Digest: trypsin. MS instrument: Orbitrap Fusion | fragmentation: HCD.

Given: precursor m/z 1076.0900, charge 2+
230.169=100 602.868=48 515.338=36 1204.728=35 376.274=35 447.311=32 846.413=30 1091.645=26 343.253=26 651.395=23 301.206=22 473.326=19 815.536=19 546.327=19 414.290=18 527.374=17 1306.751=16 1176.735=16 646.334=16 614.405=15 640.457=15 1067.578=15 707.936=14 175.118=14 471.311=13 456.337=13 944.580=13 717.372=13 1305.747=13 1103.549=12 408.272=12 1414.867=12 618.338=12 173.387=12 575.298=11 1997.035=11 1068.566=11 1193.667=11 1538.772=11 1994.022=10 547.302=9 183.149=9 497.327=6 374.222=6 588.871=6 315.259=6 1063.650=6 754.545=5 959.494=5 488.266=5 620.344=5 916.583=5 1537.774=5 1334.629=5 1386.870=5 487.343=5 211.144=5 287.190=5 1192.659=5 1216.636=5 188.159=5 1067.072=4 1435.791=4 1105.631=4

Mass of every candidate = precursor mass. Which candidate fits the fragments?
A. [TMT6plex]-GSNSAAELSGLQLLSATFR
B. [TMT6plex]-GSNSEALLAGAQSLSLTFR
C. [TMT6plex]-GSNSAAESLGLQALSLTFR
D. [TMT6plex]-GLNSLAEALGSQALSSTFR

A, sequence [TMT6plex]-GSNSAAELSGLQLLSATFR.

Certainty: highly likely, 90%
Peak assignments:
intact tag	230.169
b7	846.413
y12 isotope	1306.751
b5	646.334
y1	175.118
b6	717.372
y12	1305.747
b10	1103.549
a5	618.338
b4	575.298
a4	547.302
b2	374.222
b8	959.494
b3	488.266
b1	287.190
y11	1192.659
b11	1216.636
precursor-H2O++	1067.072
y10	1105.631